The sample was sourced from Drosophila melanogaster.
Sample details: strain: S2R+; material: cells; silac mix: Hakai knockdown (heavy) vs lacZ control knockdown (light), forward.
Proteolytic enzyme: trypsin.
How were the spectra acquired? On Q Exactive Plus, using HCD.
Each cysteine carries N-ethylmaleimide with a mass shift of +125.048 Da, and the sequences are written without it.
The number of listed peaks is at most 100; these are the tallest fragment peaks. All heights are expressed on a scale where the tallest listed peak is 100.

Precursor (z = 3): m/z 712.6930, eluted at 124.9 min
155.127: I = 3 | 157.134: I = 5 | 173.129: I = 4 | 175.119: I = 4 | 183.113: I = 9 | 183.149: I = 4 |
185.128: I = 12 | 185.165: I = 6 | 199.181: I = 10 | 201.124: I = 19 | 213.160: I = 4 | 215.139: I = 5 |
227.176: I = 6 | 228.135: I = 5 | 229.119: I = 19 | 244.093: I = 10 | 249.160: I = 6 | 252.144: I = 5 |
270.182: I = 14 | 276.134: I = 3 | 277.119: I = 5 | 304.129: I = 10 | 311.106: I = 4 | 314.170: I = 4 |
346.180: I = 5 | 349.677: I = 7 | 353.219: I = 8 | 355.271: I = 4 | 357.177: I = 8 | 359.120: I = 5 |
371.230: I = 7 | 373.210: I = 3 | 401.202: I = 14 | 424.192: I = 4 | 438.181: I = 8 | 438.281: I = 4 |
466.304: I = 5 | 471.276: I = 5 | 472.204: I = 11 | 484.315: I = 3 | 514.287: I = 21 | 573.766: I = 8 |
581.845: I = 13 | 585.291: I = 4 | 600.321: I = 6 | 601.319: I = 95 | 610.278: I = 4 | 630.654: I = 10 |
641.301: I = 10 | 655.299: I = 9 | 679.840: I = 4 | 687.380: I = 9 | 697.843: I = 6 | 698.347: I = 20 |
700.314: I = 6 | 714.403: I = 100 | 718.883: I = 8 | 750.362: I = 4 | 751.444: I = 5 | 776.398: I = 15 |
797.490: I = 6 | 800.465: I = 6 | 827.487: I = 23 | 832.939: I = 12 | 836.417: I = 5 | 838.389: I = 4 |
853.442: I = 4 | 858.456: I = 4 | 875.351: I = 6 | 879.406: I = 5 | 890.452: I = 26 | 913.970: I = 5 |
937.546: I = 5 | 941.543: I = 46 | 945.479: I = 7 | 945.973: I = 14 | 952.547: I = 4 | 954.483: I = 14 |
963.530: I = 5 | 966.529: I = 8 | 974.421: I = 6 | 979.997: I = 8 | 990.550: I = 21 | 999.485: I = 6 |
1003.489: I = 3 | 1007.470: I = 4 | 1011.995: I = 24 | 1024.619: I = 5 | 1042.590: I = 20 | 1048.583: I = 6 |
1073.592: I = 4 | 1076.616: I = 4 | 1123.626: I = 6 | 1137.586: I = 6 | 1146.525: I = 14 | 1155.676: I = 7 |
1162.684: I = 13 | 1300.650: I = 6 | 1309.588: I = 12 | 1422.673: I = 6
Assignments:
y1: 185.13
int(LI-CO): 199.18
a2: 201.12
int(LI): 227.18
b2: 229.12
int(DQ): 244.09
int(DK[+8.0142]): 252.14
int(YM[+15.9949]): 311.11
y2: 314.17
b3: 357.18
int(DQD): 359.12
y3: 401.20
int(M[+15.9949]YL): 424.19
b4: 472.20
y4: 514.29
b9++: 573.77
b5: 585.29
y5: 601.32
int(K[+8.0142]YM[+15.9949]Y): 610.28
b10++: 655.30
b6: 700.31
y6: 714.40
y11++: 718.88
y12++: 776.40
y7: 827.49
y13++: 832.94
y14-CH4SO++: 858.46
y14++: 890.45
y15-H2O++: 945.48
y15-NH3++: 945.97
y15++: 954.48
y16-CH4SO++: 980.00
y8: 990.55
b8: 999.49
y16-NH3++: 1003.49
y16++: 1012.00
y9-CH4SO: 1073.59
y9: 1137.59
b9: 1146.53
y10: 1300.65
b10: 1309.59
b11: 1422.67
Sequence: LDQDLDK[+8.0142]YM[+15.9949]YLISLSER[+10.0083]
Confidence: firm
Matched intensity: 60%
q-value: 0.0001
Measured neutral mass: 2135.057 Da
Order not fixed by the main ion series: none